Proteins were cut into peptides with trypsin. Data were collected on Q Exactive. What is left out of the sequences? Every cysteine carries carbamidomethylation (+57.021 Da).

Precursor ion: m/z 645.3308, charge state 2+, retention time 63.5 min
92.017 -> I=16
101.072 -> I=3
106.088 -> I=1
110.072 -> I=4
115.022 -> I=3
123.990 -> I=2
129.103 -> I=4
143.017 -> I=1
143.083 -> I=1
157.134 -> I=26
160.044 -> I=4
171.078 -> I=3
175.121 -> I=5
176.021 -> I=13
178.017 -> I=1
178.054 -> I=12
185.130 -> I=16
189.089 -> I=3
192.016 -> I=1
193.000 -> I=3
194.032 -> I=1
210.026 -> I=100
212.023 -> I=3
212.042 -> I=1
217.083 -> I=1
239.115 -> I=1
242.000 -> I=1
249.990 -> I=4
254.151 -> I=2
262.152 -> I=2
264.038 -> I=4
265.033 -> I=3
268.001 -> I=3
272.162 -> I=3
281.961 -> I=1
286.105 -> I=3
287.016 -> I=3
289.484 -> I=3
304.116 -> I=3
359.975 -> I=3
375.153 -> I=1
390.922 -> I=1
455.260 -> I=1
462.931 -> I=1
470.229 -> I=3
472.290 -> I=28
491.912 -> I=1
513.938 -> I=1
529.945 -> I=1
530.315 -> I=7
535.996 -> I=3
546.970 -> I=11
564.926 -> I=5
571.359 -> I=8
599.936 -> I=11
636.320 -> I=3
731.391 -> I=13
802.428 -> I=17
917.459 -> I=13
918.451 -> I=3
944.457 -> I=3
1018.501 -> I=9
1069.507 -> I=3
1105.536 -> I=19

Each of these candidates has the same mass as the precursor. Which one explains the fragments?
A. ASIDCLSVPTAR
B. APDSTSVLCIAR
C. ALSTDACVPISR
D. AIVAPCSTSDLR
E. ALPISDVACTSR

It is C, ALSTDACVPISR. Looking at matched b and y ions, we get 3 for A, 1 for B, 11 for C, 3 for D and 4 for E.

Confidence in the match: 0.99
Marked peaks: y1 (175.121), y2 (262.152), y4 (472.290), y5 (571.359), y6 (731.391), y7 (802.428), y8 (917.459), y9 (1018.501), y10 (1105.536), b2 (185.130), b3 (272.162), y4-NH3 (455.260), b3-H2O (254.151), b5-H2O (470.229), a2 (157.134), int. STD-H2O (286.105), int. STD (304.116), int. STDA (375.153)